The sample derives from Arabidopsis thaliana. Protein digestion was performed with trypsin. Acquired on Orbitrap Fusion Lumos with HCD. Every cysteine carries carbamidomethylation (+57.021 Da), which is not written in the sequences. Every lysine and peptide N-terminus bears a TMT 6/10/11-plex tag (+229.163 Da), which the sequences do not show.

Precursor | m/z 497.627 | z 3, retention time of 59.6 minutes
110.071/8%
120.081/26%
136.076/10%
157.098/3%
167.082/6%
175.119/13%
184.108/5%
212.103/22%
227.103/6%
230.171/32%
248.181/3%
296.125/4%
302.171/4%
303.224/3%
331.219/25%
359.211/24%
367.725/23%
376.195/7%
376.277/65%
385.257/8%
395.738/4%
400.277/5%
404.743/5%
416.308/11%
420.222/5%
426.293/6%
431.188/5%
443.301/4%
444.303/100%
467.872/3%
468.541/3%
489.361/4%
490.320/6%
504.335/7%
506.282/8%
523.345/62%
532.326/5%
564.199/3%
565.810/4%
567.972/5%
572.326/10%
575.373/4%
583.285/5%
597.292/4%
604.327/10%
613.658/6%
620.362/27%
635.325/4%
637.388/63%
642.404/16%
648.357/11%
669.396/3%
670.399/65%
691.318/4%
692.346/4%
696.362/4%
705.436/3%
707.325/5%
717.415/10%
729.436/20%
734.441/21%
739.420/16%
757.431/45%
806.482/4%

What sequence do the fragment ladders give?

The neutral mass of the precursor (m/z 497.627, 3+) is 1489.859 Da.

y ions, from the C-terminus, starting at water plus a proton (19.018):
y1 376.277: +357.259 = K(+229.16)
y2 523.345: +147.068 = F
y3 637.388: +114.043 = N
y4 734.441: +97.053 = P
Subtract the last y ion from the whole peptide (MH+): 756.43 = an open gap

b series from the N-terminal end, starting value H+ (1.007):
b1 331.219: +330.212 = T with the terminal +229.16
b2 444.303: +113.084 = L/I
b4 670.399: +226.096 = a gap consistent with E + P
b5 757.431: +87.032 = S

What the steps support is TL<gap 226.096>SPNFK; they leave the rest open. Each L may be isoleucine.

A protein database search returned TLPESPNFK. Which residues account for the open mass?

The gap of 226.096 is PE, calculated 226.095.
Its calculated mass is 1489.855 Da, and the precursor gives 1489.859.

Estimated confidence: almost certain
Interpreted peaks:
mz,ion
120.08,immonium F
184.11,int(PN-CO)
212.10,int(PN)
227.10,int(PE)
230.17,cleaved tag
303.22,a1
331.22,b1
359.21,y4-NH3²⁺
367.73,y4²⁺
376.28,y1
416.31,a2
426.29,b2-H2O
444.30,b2
523.35,y2
620.36,y3-NH3
637.39,y3
642.40,a4
670.40,b4
717.42,y4-NH3
729.44,a5
734.44,y4
739.42,b5-H2O
757.43,b5